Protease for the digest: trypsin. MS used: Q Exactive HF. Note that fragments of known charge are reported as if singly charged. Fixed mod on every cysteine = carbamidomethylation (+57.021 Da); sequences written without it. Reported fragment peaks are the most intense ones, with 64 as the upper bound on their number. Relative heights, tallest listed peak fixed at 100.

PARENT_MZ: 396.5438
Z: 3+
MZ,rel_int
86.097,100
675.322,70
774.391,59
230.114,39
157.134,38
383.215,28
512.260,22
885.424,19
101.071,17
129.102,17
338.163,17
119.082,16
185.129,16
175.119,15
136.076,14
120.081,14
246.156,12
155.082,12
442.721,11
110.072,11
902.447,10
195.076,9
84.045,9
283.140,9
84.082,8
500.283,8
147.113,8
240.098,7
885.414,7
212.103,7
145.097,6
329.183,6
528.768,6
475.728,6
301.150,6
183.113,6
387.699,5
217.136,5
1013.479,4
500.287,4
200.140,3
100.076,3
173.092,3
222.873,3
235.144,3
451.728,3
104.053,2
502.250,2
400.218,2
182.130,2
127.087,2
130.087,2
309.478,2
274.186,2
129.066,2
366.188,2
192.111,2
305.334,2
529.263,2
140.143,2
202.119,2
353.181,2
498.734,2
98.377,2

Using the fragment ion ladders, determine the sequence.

The precursor is at m/z 396.5438, its charge is 3+, and its neutral mass is 1186.610 Da.

Reading the y ions from the C-terminus, with water plus a proton (19.018) as the start:
y1 175.119: +156.101 = R
y2 246.156: +71.037 = A
y3 383.215: +137.059 = H
y4 512.260: +129.045 = E
y5 675.322: +163.062 = Y
y6 774.391: +99.069 = V
y7 902.447: +128.056 = Q
Last y -> MH+ (whole peptide): 285.17 = a stretch of undetermined residues

Result: [285.17]QVYEHAR, incomplete where a mass is shown.

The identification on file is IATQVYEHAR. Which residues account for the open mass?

IAT accounts for the 285.17 gap (calc. 285.169).
Calculated mass 1186.609 Da; observed 1186.610 Da.

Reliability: 0.99
Peak assignments: [(84.05, "imm(E-H2O)"), (86.10, "imm(L/I)"), (101.07, "imm(Q)"), (110.07, "imm(H)"), (136.08, "imm(Y)"), (145.10, "int AT-CO"), (155.08, "int AT-H2O"), (157.13, "a2"), (173.09, "int AT"), (175.12, "y1"), (185.13, "b2"), (192.11, "y3 2+"), (202.12, "int TQ-CO"), (212.10, "int TQ-H2O"), (230.11, "int TQ"), (246.16, "y2"), (283.14, "int ATQ-H2O"), (301.15, "int ATQ"), (329.18, "int TQV"), (338.16, "y5 2+"), (366.19, "y3-NH3"), (383.22, "y3"), (387.70, "y6 2+"), (400.22, "int ATQV"), (442.72, "y7-H2O 2+"), (451.73, "y7 2+"), (502.25, "y8 2+"), (512.26, "y4"), (528.77, "y9-H2O 2+"), (529.26, "y9-NH3 2+"), (675.32, "y5"), (774.39, "y6"), (885.42, "y7-NH3"), (902.45, "y7")]